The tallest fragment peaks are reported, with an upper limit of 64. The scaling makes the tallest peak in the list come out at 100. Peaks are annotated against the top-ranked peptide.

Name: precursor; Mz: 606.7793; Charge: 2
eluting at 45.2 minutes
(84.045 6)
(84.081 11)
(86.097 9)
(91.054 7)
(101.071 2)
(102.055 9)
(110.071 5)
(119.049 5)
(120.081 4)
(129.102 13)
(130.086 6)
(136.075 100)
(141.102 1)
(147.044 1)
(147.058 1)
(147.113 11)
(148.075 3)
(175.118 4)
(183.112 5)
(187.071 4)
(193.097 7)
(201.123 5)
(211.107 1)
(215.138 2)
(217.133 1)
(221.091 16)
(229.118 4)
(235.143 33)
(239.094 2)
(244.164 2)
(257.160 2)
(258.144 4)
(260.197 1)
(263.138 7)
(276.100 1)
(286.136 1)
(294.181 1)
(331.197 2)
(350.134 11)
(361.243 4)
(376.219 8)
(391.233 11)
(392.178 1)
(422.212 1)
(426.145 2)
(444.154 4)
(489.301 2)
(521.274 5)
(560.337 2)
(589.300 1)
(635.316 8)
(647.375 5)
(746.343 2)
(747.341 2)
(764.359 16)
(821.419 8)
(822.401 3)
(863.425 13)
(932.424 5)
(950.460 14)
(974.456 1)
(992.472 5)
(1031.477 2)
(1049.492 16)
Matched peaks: 84.045 -> Imm-E-H2O, 84.081 -> Imm-K-NH3, 86.097 -> Imm-L/I, 102.055 -> Imm-E, 129.102 -> y1-H2O, 130.086 -> y1-NH3, 136.075 -> Imm-Y, 147.113 -> y1, 187.071 -> int. GE, 193.097 -> a2, 201.123 -> int. EV-CO, 211.107 -> int. EV-H2O, 215.138 -> int. TL, 221.091 -> b2, 229.118 -> int. EV, 260.197 -> y2, 350.134 -> b3, 361.243 -> y3, 521.274 -> y4, 635.316 -> y5, 746.343 -> y6-H2O, 764.359 -> y6, 863.425 -> y7, 974.456 -> y8-H2O, 992.472 -> y8, 1031.477 -> y9-H2O, 1049.492 -> y9
Sequence: YGEVENC(+57.02)TLK (confident, 99%)
Monoisotopic mass: 1211.5492 Da
Mass error: -4.3 ppm
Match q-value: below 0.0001
Precursor neutral mass: 1211.544 Da
Residues the ladder does not order: none

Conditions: Sample species: Mytilus edulis. The sample: material: digestive gland mitochondria; extract: phosphoprotein enrichment; treatment: hypoxia-reoxygenation (10 min anoxia, 15 min reoxygenation). The enzyme used for digestion was trypsin. For these measurements the instrument was Q Exactive.